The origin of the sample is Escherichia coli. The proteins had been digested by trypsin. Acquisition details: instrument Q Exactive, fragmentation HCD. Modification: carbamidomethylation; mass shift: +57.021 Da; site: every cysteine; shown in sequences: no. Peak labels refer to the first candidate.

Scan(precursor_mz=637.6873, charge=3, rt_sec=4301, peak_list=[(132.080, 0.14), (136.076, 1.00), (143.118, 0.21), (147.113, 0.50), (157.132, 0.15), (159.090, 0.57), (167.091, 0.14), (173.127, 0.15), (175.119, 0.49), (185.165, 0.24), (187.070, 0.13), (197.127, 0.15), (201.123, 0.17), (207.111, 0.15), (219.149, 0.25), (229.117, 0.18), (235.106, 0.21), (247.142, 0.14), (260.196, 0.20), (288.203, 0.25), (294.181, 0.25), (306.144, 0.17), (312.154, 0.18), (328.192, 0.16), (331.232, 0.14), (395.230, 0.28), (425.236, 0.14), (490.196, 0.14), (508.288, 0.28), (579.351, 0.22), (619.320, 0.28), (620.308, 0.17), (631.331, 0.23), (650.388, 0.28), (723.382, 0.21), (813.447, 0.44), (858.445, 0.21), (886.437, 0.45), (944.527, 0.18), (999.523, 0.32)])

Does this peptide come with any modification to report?
The answer is no.

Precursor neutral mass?
It comes to 1910.040 Da, via (m/z − 1.00728) × 3.

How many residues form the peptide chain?
Residues: 18.

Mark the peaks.
ion	m/z
y1 +K	147.11
y2 +F	294.18
y3 +T	395.23
y5 +AL	579.35
y6 +A	650.39
y7 +Y	813.45
b5	508.29
b8 +TGG	723.38
b9 +Y	886.44
b10 +L	999.52
b12(2+) +VY	631.33
a9	858.45
YA-28 internal	207.11
YA internal	235.11
YAA internal	306.14
Y immonium	136.08

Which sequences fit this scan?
{"GVLHTTGGYLVYAALTFK": "99%"}

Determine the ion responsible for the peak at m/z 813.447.
The ion at m/z 813.447 is y7, corresponding to the last 7 residues (YAALTFK), charge 1+.

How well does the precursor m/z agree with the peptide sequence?
Error in ppm: +5.2 (calculated m/z 637.6840).

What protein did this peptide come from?
Acetyl-coenzyme A synthetase (acs, Q8X5T5), residues 273 to 290.